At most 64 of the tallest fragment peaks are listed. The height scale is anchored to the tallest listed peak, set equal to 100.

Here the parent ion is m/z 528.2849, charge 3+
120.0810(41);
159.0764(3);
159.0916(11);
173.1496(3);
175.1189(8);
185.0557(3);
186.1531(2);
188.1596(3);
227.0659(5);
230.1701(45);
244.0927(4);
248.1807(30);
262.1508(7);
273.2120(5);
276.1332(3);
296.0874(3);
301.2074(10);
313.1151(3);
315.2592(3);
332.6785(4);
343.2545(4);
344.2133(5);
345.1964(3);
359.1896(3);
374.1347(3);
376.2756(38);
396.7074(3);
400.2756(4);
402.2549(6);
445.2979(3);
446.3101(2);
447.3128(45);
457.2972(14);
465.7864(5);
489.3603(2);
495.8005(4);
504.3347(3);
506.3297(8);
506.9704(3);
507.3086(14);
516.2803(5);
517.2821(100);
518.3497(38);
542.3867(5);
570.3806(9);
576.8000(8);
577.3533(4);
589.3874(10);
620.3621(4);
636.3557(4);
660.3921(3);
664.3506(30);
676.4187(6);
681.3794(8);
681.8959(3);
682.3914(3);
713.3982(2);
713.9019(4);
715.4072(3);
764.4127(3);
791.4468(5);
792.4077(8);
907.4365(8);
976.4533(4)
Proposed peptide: (tmt)-ATDFQDSAAAK(tmt), probability 99%
Mods: a TMT 6/10/11-plex tag on the N-terminus and a TMT 6/10/11-plex tag on K11
Elemental formula: C63[13C]8H113N15[15N]2O23
Explained intensity: 64%
Backbone bonds with an ion: 10 of 10
Species: Homo sapiens
Observed mass: 1581.833 Da
Termini: one end was not made by the enzyme
Stretches of unproven order: none
Fragment annotation: imm. F at 120.0810, internal SA at 159.0764, intact tag at 230.1701, internal QD at 244.0927, a1 at 273.2120, internal FQ at 276.1332, b1 at 301.2074, y1 at 376.2756, b2 at 402.2549, y2 at 447.3128, b3 at 517.2821, y3 at 518.3497, y4 at 589.3874, a4 at 636.3557, b4 at 664.3506, y5 at 676.4187, a5 at 764.4127, y6 at 791.4468, b5 at 792.4077, b6 at 907.4365, b7-H2O at 976.4533

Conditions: This sample is of Homo sapiens origin. Experimental condition: material: lung tissue; clinical group: never-smoker lung adenocarcinoma without EGFR or ALK alteration; extract: tryptic peptides, high-pH reversed-phase fraction, global proteome; fraction: 6. Digestion was done with trypsin. Mass spectrometer Q Exactive, fragmentation HCD.